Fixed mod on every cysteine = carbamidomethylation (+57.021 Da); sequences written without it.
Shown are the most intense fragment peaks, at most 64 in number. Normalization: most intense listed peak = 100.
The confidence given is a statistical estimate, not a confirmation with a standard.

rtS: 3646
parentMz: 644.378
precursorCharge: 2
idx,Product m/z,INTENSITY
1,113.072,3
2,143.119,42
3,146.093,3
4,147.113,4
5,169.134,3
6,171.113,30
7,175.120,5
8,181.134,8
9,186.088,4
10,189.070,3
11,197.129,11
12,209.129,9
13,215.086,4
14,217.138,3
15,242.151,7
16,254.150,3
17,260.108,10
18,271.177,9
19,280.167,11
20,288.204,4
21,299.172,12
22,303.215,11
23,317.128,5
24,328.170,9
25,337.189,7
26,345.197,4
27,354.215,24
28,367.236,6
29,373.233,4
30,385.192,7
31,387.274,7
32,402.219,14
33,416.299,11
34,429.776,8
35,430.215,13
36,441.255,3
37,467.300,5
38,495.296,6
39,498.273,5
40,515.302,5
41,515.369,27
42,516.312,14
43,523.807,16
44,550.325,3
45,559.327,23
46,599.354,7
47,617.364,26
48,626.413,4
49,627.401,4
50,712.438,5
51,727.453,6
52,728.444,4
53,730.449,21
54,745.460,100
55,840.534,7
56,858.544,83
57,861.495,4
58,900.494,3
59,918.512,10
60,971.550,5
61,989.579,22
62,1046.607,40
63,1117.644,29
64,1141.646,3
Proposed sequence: GLAGMLTEVLRK (high, 99%)
Modifications: none
Intensity explained: 67%
Protein match: Intraflagellar transport protein 70B (IFT70B, Q8N4P2)
Position in protein: 381-392
Residues whose order the peaks leave open: G1-L2, T7-E8
Ion assignments: 147.113 (y1), 303.215 (y2), 416.299 (y3), 515.369 (y4), 745.460 (y6), 373.233 (y6(2+)), 858.544 (y7), 429.776 (y7(2+)), 989.579 (y8), 495.296 (y8(2+)), 1046.607 (y9), 523.807 (y9(2+)), 1117.644 (y10), 559.327 (y10(2+)), 171.113 (b2), 242.151 (b3), 299.172 (b4), 430.215 (b5), 1141.646 (b11), 727.453 (y6-18), 840.534 (y7-18), 550.325 (y10-18(2+)), 143.119 (a2), 271.177 (a4), 402.219 (a5), 189.070 (internal GM), 260.108 (internal AGM)

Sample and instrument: Sample from Homo sapiens. Fragmented by HCD.